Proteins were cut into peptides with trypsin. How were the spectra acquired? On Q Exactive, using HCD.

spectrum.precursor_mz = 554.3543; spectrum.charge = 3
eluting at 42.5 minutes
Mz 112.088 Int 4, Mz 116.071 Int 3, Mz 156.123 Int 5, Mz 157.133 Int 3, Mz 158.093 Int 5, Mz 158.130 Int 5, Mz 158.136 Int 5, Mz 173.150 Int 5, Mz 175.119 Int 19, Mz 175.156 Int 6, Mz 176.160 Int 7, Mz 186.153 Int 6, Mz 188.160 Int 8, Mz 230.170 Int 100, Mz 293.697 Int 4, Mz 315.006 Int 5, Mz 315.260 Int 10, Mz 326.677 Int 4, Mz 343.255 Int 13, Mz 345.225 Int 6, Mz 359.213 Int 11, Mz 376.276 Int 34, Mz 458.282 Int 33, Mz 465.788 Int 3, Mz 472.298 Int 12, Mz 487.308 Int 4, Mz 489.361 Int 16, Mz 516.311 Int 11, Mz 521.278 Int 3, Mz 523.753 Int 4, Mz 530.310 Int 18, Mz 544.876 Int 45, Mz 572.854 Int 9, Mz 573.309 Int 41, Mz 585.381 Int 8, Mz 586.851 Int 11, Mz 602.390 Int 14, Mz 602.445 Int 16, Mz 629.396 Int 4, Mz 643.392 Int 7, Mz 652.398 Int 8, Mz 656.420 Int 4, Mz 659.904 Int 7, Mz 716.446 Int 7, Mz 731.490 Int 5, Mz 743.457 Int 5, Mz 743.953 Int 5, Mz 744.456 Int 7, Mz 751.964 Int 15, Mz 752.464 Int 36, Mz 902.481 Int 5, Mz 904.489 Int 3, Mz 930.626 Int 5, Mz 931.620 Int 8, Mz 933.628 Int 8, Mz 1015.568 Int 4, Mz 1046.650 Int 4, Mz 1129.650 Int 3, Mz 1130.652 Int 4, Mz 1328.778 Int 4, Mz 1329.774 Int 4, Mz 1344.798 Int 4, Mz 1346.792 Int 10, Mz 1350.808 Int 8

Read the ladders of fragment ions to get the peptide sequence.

The precursor's neutral mass is 1660.041 Da, given m/z 554.3543 and charge 3+.

The y series is read from the C-terminus and starts from water plus a proton (19.018):
y1 376.276: +357.258 = K(+229.16)
y2 489.361: +113.085 = L/I
y3 602.445: +113.084 = L/I
y4 731.490: +129.045 = E
Delta (MH+ - last y): 929.56 = an unresolved gap

b series, N-terminal end first, starting from the mass of a proton (1.007):
b1 343.255: +342.248 = L/I with the terminal +229.16
b2 458.282: +115.027 = D
b3 573.309: +115.027 = D

b 573.309 plus y 731.490 differs from the neutral mass plus two protons by 357.26 = K(+229.16)

Peptide: (+229.16)-LDDK(+229.16)ELLK(+229.16) | calculated mass: 1660.038 Da. The ladders do not distinguish L from I.

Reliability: firm
Ion assignments:
cleaved tag: 230.170
a1: 315.260
b1: 343.255
y1: 376.276
b2: 458.282
b4++: 465.788
y2: 489.361
b5++: 530.310
y5++: 544.876
b3: 573.309
b6++: 586.851
y6++: 602.390
y3: 602.445
b7++: 643.392
y7++: 659.904
y4: 731.490